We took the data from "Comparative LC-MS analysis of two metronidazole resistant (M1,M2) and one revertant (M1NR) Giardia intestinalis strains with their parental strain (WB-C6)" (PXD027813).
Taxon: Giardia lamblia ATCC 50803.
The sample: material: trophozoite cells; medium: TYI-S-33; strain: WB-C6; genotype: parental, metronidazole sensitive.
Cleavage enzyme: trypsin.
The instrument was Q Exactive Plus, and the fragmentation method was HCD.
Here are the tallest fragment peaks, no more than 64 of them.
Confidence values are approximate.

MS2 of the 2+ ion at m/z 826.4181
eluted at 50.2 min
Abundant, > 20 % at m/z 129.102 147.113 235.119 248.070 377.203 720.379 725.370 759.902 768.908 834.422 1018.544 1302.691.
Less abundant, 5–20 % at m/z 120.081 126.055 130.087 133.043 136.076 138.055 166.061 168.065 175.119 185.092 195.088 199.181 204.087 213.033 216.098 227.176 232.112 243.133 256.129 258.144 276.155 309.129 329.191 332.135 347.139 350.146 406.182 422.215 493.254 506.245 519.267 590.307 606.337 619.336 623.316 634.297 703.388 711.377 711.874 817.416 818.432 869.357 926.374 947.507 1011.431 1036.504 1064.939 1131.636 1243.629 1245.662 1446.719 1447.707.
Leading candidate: DPHGNIAISQIETEK, probability 0.99
PTMs: none
Molecular formula: C70H114N20O26
Share of listed intensity explained: 65%
Backbone bonds with an ion: 13 of 14
Protein match: Pyrophosphate--fructose 6-phosphate 1-phosphotransferase (GL50803_14993, E2RU81)
Location: 370-384
Protein's organism: Giardia intestinalis
Observed mass: 1650.822 Da
Order taken from the database: S9-Q10
Labelled peaks:
129.102: y1-18
130.087: y1-17
147.113: y1
185.092: a2
195.088: int(HG)
216.098: int(SQ)
235.119: int(PH)
243.133: int(IE)
258.144: y2-18
276.155: y2
309.129: int(HGN)
332.135: b3-18
350.146: b3
377.203: y3
406.182: int(PHGN)
422.215: int(HGNI)
506.245: y4
519.267: int(PHGNI)
590.307: int(PHGNIA)
619.336: y5
634.297: b6
711.377: y13-18(2+)
711.874: y13-17(2+)
720.379: y13(2+)
759.902: y14-18(2+)
768.908: y14(2+)
817.416: p-18(2+)
834.422: y7
947.507: y8
1018.544: y9
1131.636: y10
1245.662: y11
1302.691: y12